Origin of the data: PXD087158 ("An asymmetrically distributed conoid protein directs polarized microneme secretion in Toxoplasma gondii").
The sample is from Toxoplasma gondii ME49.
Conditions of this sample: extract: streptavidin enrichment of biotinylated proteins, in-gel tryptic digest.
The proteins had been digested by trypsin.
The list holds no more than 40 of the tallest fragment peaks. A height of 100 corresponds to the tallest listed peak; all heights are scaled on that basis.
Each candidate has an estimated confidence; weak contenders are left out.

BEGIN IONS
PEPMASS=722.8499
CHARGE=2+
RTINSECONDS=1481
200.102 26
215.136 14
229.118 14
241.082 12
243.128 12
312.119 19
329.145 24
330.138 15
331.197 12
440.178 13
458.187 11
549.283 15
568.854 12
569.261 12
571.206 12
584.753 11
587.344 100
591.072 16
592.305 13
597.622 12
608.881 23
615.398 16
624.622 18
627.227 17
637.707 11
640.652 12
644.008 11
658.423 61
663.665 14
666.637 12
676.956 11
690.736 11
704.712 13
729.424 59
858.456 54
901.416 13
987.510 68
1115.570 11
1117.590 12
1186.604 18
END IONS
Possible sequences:
  EEAQEEAAPTLTR [0.99]
Modified residues: none | Theoretical neutral mass: 1443.6842 Da | Precursor mass error: +0.8 ppm | Explained intensity: 53% | Protein's organism: Toxoplasma gondii | Observed mass: 1443.685 Da
Fragment annotation:
ion	m/z
y5	587.344
y7	729.424
y8	858.456
y9	987.510
y10	1115.570
y11	1186.604
b4	458.187
y10-H2O^2	549.283
b2-H2O	241.082
b3-H2O	312.119
b4-H2O	440.178
AQ internal	200.102
TL internal	215.136
EAQ internal	329.145